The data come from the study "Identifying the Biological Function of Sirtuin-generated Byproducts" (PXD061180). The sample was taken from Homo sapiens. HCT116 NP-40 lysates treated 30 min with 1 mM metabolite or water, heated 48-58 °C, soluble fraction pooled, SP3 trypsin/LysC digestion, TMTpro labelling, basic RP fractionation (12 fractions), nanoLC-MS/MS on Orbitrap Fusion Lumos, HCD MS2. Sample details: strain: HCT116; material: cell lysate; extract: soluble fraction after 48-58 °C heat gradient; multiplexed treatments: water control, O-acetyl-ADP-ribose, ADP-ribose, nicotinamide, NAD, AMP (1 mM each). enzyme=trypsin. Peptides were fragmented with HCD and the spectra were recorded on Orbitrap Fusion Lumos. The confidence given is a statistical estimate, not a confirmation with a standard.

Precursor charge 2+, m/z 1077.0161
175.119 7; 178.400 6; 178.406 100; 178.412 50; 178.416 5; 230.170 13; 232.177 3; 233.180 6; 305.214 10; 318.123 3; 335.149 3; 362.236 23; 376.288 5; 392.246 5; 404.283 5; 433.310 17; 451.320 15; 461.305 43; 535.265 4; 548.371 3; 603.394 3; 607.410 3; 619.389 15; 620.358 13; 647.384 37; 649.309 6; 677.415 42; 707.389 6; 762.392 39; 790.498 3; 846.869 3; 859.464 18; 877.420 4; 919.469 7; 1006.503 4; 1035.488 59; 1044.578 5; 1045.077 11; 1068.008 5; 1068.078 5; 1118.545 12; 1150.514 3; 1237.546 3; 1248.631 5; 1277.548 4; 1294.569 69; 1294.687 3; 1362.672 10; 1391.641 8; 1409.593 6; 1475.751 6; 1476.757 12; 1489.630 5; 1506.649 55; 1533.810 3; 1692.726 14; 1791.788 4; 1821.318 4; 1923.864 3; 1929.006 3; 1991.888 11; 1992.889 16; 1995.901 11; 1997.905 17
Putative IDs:
1. (+304.21)-GVWPDGSDGTDINSLC(+57.02)R (99%)
Modified residues: a TMTpro tag on the N-terminus and carbamidomethylation on C16
Chemical formula: C84[13C]7H142N24[15N]2O32S
Calculated monoisotopic mass: 2152.0180 Da
Matched intensity: 53%
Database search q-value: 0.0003
Protein: Echinoderm microtubule-associated protein-like 3 (EML3, Q32P44)
Peptide ends: one end was not made by the enzyme
Labelled peaks: 175.119: y1, 335.149: y2, 535.265: y4, 649.309: y5, 762.392: y6, 877.420: y7, 1035.488: y9, 1150.514: y10, 1237.546: y11, 1294.569: y12, 1409.593: y13, 1506.649: y14, 1692.726: y15, 846.869: y15^2, 1791.788: y16, 362.236: b1, 461.305: b2, 647.384: b3, 859.464: b5, 1118.545: b8, 1391.641: b11, 318.123: y2-17, 1277.548: y12-17, 1489.630: y14-17, 433.310: a2, 619.389: a3, 1068.008: precursor-18^2, 305.214: cleaved tag